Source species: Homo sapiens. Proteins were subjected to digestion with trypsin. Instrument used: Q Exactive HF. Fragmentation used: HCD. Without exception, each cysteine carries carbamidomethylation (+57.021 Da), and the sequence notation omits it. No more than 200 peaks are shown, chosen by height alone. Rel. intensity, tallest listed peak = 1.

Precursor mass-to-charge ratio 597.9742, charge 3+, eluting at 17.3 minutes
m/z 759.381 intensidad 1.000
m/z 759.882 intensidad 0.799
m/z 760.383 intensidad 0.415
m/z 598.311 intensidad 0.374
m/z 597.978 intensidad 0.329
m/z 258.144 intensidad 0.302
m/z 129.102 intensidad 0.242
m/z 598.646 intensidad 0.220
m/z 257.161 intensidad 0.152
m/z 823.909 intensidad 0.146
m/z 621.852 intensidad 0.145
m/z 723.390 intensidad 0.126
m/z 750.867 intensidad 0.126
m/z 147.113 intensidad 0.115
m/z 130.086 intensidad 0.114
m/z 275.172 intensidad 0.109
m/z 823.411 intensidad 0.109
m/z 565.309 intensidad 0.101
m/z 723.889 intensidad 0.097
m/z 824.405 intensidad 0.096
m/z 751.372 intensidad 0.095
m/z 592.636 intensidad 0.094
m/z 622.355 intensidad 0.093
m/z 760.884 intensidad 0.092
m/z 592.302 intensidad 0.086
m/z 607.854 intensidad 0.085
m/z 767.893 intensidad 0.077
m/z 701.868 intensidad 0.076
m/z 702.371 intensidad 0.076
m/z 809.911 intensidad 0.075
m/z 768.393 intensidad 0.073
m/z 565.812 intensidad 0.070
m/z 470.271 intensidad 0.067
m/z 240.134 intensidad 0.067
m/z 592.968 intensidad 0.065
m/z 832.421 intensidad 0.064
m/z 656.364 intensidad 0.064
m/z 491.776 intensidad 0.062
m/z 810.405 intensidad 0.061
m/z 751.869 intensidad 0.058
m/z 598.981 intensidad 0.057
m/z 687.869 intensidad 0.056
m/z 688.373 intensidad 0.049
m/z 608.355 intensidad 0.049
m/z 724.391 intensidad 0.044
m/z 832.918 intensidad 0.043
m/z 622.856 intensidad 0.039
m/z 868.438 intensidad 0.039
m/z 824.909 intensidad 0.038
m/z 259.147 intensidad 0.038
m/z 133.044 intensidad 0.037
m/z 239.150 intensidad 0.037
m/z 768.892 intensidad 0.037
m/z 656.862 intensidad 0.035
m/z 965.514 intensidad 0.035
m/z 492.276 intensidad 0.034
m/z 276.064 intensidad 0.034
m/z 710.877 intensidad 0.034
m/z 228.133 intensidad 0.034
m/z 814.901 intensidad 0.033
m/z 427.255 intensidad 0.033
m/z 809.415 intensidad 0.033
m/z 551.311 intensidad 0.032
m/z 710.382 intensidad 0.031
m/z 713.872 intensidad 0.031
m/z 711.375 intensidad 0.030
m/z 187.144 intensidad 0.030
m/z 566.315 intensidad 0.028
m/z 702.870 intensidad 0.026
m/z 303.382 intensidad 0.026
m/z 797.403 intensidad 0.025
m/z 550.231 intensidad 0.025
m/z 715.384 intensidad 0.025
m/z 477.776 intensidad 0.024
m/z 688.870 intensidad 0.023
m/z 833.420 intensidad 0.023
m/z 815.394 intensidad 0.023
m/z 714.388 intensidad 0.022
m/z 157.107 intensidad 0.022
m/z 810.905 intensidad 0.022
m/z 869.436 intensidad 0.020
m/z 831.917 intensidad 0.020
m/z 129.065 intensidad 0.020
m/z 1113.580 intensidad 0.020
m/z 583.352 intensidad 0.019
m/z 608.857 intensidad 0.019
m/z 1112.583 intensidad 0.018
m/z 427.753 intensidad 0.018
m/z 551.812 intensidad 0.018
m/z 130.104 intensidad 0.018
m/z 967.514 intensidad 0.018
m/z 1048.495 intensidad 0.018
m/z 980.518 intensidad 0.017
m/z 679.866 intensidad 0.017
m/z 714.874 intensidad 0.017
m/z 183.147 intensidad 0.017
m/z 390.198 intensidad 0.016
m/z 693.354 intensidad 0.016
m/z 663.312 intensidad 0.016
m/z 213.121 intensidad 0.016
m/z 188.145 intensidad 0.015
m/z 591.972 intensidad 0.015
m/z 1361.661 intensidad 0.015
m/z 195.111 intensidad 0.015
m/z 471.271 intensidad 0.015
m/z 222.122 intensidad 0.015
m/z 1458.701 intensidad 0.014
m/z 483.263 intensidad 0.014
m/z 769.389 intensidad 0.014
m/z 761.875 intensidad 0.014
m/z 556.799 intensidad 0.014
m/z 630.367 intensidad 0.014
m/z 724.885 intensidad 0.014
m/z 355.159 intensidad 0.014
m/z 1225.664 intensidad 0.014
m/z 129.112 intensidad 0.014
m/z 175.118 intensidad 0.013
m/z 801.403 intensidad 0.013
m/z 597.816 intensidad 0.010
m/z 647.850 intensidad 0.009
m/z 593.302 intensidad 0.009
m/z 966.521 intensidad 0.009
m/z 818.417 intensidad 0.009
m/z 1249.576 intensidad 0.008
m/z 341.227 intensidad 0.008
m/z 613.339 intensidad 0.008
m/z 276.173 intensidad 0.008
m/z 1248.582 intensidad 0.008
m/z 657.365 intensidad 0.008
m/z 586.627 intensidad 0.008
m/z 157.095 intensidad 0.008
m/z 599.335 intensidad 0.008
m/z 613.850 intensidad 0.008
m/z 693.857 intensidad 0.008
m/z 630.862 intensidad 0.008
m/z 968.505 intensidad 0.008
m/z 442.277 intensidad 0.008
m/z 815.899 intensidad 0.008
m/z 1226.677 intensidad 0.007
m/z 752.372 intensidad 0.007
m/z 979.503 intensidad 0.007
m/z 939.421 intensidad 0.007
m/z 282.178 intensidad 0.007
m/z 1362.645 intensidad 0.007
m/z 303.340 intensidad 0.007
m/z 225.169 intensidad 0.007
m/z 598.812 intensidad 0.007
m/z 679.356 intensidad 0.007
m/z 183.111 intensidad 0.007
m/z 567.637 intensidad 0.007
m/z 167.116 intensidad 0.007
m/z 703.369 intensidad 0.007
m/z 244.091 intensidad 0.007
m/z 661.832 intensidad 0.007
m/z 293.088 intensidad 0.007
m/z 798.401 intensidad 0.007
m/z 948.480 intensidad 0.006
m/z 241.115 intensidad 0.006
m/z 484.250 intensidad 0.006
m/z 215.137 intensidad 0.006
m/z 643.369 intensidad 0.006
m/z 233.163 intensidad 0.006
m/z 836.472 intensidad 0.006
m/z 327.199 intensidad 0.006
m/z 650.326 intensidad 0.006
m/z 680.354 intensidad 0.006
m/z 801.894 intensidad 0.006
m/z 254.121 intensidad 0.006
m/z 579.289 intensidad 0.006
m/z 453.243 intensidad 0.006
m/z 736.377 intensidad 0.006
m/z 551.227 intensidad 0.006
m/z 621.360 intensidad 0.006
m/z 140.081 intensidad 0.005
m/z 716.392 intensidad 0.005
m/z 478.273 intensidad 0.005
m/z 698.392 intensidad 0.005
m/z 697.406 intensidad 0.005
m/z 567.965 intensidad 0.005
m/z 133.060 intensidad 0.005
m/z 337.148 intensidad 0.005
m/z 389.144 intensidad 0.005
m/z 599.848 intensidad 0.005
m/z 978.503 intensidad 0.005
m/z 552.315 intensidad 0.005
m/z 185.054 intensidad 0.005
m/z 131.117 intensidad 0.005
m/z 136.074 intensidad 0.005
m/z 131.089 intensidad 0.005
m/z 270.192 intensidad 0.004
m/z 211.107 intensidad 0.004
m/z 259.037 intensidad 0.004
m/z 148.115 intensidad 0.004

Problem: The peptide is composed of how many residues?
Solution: 14 residues long.

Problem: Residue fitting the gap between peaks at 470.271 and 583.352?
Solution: Gap of 113.081 observed, consistent with residue mass 113.084 for leucine or isoleucine (L/I).

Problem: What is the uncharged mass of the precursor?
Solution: From (m/z − 1.00728) × 3 we get 1790.901 Da.

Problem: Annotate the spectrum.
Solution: 147.113 y(1) | 275.172 y(2) | 390.198 y(3) | 550.231 y(4) | 663.312 y(5) | 939.421 y(7) | 661.832 y(10)²⁺ | 761.875 y(12)²⁺ | 818.417 y(13)²⁺ | 270.192 b(2) | 341.227 b(3) | 470.271 b(4) | 583.352 b(5) | 697.406 b(6) | 427.255 b(7)²⁺ | 491.776 b(8)²⁺ | 565.309 b(9)²⁺ | 621.852 b(10)²⁺ | 701.868 b(11)²⁺ | 759.381 b(12)²⁺ | 823.411 b(13)²⁺ | 129.102 y(1)-H2O | 130.086 y(1)-NH3 | 257.161 y(2)-H2O | 258.144 y(2)-NH3 | 453.243 b(4)-NH3 | 836.472 b(7)-NH3 | 965.514 b(8)-NH3 | 483.263 b(8)-NH3²⁺ | 1112.583 b(9)-NH3 | 556.799 b(9)-NH3²⁺ | 1225.664 b(10)-NH3 | 613.339 b(10)-NH3²⁺ | 693.354 b(11)-NH3²⁺ | 750.867 b(12)-NH3²⁺ | 814.901 b(13)-NH3²⁺ | 129.112 a(1) | 442.277 a(4) | 591.972 prec-H2O³⁺ | 592.302 prec-NH3³⁺ | 597.978 prec³⁺ | 228.133 internal-IN | 244.091 internal-DQ | 276.064 internal-CD | 133.044 C(cam) immonium | 130.104 y(1)-H2O isotope | 131.089 y(1)-NH3 isotope | 148.115 y(1) isotope | 259.147 y(2)-NH3 isotope | 276.173 y(2) isotope | 427.753 b(7)²⁺ isotope | 471.271 b(4) isotope | 492.276 b(8)²⁺ isotope | 565.812 b(9)²⁺ isotope | 566.315 b(9)²⁺ 2nd isotope | 592.636 prec-NH3³⁺ isotope | 592.968 prec-NH3³⁺ 2nd isotope | 593.302 prec-NH3³⁺ 3rd isotope | 598.311 prec³⁺ isotope | 598.646 prec³⁺ 2nd isotope | 598.981 prec³⁺ 3rd isotope | 622.355 b(10)²⁺ isotope | 622.856 b(10)²⁺ 2nd isotope | 693.857 b(11)-NH3²⁺ isotope | 702.371 b(11)²⁺ isotope | 702.870 b(11)²⁺ 2nd isotope | 703.369 b(11)²⁺ 3rd isotope | 751.372 b(12)-NH3²⁺ isotope | 751.869 b(12)-NH3²⁺ 2nd isotope | 752.372 b(12)-NH3²⁺ 3rd isotope | 759.882 b(12)²⁺ isotope | 760.383 b(12)²⁺ 2nd isotope | 760.884 b(12)²⁺ 3rd isotope | 823.909 b(13)²⁺ isotope | 824.405 b(13)²⁺ 2nd isotope | 824.909 b(13)²⁺ 3rd isotope | 966.521 b(8)-NH3 isotope | 1113.580 b(9)-NH3 isotope | 1226.677 b(10)-NH3 isotope

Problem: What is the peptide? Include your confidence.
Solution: RLAEINREFLCDQK
Match confidence: 0.99

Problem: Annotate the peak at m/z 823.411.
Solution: What appears at m/z 823.411 is b(13)²⁺, namely the first 13 residues (RLAEINREFLCDQ), charge 2+.

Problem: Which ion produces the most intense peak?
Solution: m/z 759.381 is identified as b(12)²⁺, representing the first 12 residues (RLAEINREFLCD), charge 2+.